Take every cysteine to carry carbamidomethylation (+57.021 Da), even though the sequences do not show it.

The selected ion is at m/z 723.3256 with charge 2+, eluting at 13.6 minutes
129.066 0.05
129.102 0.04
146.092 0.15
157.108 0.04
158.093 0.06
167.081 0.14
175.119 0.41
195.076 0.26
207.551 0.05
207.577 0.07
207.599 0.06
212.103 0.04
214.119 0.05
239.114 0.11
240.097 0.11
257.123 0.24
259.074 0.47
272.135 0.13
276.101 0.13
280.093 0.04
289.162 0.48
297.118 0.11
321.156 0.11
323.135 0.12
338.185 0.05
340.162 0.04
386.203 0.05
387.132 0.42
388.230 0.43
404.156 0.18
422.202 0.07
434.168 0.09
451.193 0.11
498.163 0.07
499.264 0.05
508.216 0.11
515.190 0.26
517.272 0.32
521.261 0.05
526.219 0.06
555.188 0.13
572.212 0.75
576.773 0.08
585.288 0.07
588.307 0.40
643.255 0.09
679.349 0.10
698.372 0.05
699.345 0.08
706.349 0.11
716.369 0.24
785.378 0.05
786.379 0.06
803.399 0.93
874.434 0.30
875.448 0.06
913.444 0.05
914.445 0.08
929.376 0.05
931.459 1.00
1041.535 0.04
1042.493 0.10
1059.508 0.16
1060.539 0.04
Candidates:
#1 [Gln->pyro-Glu]-QM[Oxidation]QQGASQAEVNR (99%)
PTMs: cyclisation to pyroglutamate on the N-terminus and oxidation on M2 | Molecular formula: C56H92N20O23S | Calculated mass: 1444.6365 Da | Bond coverage: 11 of 12 | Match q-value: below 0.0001 | Residues whose order the peaks leave open: Q1-M2
Explained peaks: [(129.066, "GA internal"), (157.108, "y1-H2O"), (158.093, "y1-NH3"), (175.119, "y1"), (195.076, "b2-CH4SO"), (214.119, "VN internal"), (257.123, "QQ internal"), (259.074, "b2"), (272.135, "y2-NH3"), (276.101, "M[Oxidation]Q internal"), (289.162, "y2"), (323.135, "b3-CH4SO"), (387.132, "b3"), (388.230, "y3"), (404.156, "M[Oxidation]QQ internal"), (451.193, "b4-CH4SO"), (498.163, "b4-NH3"), (499.264, "y4-H2O"), (508.216, "b5-CH4SO"), (515.190, "b4"), (517.272, "y4"), (521.261, "y10-H2O^2+"), (555.188, "b5-NH3"), (572.212, "b5"), (585.288, "y11-H2O^2+"), (588.307, "y5"), (643.255, "b6"), (699.345, "y6-NH3"), (716.369, "y6"), (786.379, "y7-NH3"), (803.399, "y7"), (874.434, "y8"), (913.444, "y9-H2O"), (929.376, "b9"), (931.459, "y9"), (1042.493, "y10-NH3"), (1059.508, "y10")]

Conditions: Proteins were cut into peptides with trypsin. These are HCD spectra acquired on Q Exactive.